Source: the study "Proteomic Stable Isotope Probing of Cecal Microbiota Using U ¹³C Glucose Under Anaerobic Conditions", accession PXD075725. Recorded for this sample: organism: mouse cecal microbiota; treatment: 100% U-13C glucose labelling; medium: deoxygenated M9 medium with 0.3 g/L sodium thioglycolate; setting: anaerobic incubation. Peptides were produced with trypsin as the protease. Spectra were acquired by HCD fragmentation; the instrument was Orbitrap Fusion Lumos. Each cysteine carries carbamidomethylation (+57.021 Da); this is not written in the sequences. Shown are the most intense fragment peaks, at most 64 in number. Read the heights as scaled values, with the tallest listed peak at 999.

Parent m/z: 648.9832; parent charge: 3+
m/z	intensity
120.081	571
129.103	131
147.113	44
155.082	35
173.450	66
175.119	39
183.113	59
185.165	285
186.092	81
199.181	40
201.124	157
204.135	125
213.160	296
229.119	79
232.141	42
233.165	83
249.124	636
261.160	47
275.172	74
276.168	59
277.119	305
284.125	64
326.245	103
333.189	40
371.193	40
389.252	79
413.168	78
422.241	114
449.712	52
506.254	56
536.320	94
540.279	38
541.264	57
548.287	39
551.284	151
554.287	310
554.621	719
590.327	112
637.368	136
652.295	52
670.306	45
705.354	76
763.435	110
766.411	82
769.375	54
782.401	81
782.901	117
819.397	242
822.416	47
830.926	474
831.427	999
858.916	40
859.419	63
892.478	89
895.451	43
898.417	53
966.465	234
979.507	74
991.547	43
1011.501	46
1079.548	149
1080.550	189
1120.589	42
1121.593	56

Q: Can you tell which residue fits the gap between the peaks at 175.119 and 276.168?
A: The residue matching the gap of 101.049 is threonine (T), residue mass 101.048.

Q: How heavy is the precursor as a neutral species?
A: It is 1943.928 Da, since (m/z − 1.00728) × 3 gives that value.

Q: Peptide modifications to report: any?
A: Nope.

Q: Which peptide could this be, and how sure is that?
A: EVVFKDMSNEETFITR, probability 99%

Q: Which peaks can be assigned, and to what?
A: 120.081 [imm(F)] | 175.119 [y1] | 201.124 [a2] | 229.119 [b2] | 276.168 [y2] | 389.252 [y3] | 536.320 [y4] | 637.368 [y5] | 766.411 [y6] | 858.916 [y14++] | 859.419 [y14++ iso1] | 895.451 [y7]

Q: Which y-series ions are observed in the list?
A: y1, y2, y3, y4, y5, y6, y7 and y14.